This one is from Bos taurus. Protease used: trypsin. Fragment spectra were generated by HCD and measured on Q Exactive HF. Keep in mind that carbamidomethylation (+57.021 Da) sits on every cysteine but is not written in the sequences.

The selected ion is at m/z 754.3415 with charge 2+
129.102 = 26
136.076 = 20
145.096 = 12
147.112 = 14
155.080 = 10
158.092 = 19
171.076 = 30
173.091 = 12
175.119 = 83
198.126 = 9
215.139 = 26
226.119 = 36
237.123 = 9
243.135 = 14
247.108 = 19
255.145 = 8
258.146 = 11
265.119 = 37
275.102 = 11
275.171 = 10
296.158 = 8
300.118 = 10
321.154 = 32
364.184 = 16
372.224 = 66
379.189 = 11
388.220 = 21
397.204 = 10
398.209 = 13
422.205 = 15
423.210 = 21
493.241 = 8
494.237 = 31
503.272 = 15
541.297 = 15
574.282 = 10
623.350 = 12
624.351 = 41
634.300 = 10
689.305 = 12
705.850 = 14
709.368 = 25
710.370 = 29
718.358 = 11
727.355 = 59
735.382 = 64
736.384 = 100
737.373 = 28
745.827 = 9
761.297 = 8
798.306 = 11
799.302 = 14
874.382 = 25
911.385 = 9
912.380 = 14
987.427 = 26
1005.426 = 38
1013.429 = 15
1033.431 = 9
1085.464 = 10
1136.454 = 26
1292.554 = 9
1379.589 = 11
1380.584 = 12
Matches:
1. KSDEDDALMMPQK	0.99
Elemental formula: C61H102N16O24S2; Precursor error: -0.7 ppm; Intensity explained: 24%; Protein: CD82 antigen (CD82, A0AAA9RU66); Location: 294-306; Taxon: Bos taurus; Neutral mass: 1506.668 Da; Residues whose order the peaks leave open: D3-A7
Assignments: {"129.102": "y1-H2O", "147.112": "y1", "198.126": "b2-H2O", "258.146": "y2-NH3", "275.171": "y2", "372.224": "y3", "503.272": "y4", "634.300": "y5", "745.827": "parent-NH3 2+", "761.297": "b7", "874.382": "b8", "987.427": "b9-H2O", "1005.426": "b9", "1136.454": "b10", "1292.554": "y11", "1379.589": "y12", "1380.584": "y12 isotope"}